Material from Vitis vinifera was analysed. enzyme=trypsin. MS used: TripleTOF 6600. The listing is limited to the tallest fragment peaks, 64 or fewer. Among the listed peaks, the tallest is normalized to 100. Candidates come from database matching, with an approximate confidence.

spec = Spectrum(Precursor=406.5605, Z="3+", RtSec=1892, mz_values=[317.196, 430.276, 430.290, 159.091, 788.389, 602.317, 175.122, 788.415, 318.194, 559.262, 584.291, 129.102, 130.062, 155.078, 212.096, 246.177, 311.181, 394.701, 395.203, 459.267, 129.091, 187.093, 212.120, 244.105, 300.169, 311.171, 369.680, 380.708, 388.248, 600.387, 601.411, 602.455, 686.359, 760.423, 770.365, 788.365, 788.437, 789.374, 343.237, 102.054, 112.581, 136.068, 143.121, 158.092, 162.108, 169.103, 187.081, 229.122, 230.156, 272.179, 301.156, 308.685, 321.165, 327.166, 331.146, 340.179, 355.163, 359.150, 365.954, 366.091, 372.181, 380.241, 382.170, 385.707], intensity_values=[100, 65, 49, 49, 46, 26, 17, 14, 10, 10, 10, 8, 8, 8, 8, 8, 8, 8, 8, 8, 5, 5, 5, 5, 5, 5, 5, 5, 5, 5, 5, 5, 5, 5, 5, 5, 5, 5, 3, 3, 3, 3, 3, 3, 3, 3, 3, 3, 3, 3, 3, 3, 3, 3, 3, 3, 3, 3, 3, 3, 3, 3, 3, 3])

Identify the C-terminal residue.
R = arginine.

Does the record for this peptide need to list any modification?
Negative.

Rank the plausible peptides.
1. TKLDSGWLAAR (prob. 99%)

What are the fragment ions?
| m/z | ion |
|---|---|
| 158.092 | y1-NH3 |
| 159.091 | immonium W |
| 175.122 | y1 |
| 229.122 | y2-NH3 |
| 230.156 | b2 |
| 244.105 | internal-GW |
| 300.169 | y3-NH3 |
| 308.685 | y5++ |
| 317.196 | y3 |
| 318.194 | y3 13C |
| 331.146 | internal-SGW |
| 343.237 | b3 |
| 380.708 | y7++ |
| 385.707 | b7-H2O++ |
| 394.701 | b7++ |
| 395.203 | b7++ 13C |
| 430.276 | y4 |
| 584.291 | b6-H2O |
| 602.317 | b6 |
| 760.423 | y7 |
| 770.365 | b7-H2O |
| 788.389 | b7 |

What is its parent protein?
Mannosylglycoprotein endo-beta-mannosidase (VITISV_002311, A5AVM0), residues 7 to 17; number of other genes with the same peptide: 1.